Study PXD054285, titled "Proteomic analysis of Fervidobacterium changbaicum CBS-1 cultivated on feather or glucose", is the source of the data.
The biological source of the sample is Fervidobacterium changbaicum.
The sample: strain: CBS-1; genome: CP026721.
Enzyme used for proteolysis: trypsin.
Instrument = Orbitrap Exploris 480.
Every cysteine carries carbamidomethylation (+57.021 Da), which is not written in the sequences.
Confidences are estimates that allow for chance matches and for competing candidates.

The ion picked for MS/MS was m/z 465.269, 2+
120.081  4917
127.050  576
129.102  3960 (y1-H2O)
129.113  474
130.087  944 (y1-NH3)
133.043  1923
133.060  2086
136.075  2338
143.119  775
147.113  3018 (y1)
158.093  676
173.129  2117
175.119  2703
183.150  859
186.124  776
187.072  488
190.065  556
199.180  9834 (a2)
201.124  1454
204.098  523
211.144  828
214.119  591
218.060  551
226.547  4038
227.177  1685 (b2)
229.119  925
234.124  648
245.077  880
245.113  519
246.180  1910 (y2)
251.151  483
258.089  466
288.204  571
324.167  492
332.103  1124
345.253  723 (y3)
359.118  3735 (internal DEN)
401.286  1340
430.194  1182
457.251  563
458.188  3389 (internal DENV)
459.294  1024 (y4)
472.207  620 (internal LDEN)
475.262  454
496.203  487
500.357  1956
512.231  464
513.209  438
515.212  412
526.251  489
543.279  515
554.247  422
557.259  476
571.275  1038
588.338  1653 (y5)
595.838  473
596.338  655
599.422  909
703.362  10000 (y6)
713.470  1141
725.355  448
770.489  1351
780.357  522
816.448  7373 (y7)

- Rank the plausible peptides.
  {"ILDENVVK": "very high"}

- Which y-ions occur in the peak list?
  y1, y2, y3, y4, y5, y6 and y7.

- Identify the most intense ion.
  The peak at m/z 703.362 comes from y6, that is, the last 6 residues (DENVVK), charge 1+.